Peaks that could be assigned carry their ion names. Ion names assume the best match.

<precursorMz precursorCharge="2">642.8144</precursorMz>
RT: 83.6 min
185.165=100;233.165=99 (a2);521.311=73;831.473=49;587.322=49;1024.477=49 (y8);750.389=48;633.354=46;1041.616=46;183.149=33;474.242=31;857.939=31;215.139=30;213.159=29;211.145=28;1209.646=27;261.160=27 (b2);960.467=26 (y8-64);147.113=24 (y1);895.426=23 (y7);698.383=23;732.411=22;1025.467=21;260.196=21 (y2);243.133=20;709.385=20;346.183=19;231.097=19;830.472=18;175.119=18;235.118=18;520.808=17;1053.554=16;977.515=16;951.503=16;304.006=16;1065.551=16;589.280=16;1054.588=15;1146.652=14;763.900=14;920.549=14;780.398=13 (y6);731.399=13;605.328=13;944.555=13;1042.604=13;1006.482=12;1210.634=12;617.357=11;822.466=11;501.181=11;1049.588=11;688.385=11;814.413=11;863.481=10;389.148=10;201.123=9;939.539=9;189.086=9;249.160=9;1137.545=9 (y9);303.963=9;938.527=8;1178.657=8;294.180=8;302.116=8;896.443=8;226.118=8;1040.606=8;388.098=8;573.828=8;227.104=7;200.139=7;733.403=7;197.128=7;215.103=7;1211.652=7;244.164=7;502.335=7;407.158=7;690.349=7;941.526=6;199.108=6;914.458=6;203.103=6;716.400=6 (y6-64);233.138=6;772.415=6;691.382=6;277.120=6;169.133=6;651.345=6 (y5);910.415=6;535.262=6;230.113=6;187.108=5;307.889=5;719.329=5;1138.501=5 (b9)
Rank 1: FLEDEMM(ox)LLK
P(correct): 55%
Could also be: FLEDEM(ox)MLLK (confidence 40%)
The fragments leave the site open.
Measured neutral mass: 1283.614 Da
Likely interfering peptide: IPPVSTNLENLYLQGNR (3+), giving y1 175.119, b2 211.145, y3 346.183, y4 474.242, y5 587.322, b7 709.385, y6 750.389, b8 822.466, y8 977.515, b10 1065.551

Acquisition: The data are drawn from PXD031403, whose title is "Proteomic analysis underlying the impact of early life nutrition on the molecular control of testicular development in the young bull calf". The material is from Bos taurus. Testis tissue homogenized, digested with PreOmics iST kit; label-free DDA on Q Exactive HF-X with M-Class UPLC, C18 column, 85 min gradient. Conditions of this sample: material: testes parenchyma. The enzyme used for digestion was trypsin. Spectra were acquired by HCD fragmentation.